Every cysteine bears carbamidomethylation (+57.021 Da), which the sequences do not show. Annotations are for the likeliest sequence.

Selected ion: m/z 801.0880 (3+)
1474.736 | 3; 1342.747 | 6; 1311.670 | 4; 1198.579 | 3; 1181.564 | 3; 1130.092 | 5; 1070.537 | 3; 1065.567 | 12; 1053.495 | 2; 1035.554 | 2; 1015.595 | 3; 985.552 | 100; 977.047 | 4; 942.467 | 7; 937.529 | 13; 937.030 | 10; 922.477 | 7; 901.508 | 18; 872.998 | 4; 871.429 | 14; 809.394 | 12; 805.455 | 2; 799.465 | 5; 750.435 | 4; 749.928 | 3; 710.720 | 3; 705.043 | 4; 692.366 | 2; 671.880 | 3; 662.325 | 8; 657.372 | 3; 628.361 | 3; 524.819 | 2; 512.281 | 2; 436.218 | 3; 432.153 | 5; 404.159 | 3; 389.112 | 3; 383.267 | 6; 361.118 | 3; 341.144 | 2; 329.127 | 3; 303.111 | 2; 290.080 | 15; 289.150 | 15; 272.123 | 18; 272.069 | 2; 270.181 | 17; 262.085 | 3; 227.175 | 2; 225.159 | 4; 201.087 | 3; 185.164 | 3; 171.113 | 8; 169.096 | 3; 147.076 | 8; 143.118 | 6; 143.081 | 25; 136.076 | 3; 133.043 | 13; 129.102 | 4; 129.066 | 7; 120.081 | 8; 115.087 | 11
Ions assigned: 662.325 -> y6, 809.394 -> y7, 922.477 -> y8, 1035.554 -> y9, 1342.747 -> y12, 671.880 -> y12(2+), 749.928 -> y13(2+), 799.465 -> y14(2+), 872.998 -> y15(2+), 901.508 -> y16(2+), 937.030 -> y17(2+), 985.552 -> y18(2+), 1065.567 -> y19(2+), 1130.092 -> y20(2+), 143.081 -> b2, 272.123 -> b3, 432.153 -> b4, 977.047 -> y18-NH3(2+), 115.087 -> a2, 404.159 -> a4, 129.066 -> internal AG, 169.096 -> internal PA, 201.087 -> internal AE, 227.175 -> internal LI, 262.085 -> internal EC-CO, 272.069 -> internal EC-H2O, 290.080 -> internal EC, 329.127 -> internal CPA, 341.144 -> internal SVD[Dehydrated]G, 361.118 -> internal AEC, 120.081 -> Imm-F, 133.043 -> Imm-C(cam), 750.435 -> y13(2+) 13C, 937.529 -> y17(2+) 13C
Proposed peptide: AAECPAGFVRPPLIIFSVD[Dehydrated]GFR [medium, 80%]

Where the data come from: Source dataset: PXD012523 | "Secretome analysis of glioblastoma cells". The sample was obtained from Homo sapiens. Recorded for this sample: strain: LN308 glioblastoma cell line; material: conditioned medium (secretome); medium: serum-free DMEM; extract: ethanol-precipitated proteins, tryptic digest. The peptides result from digestion with trypsin. Instrument: Q Exactive; fragmentation: HCD.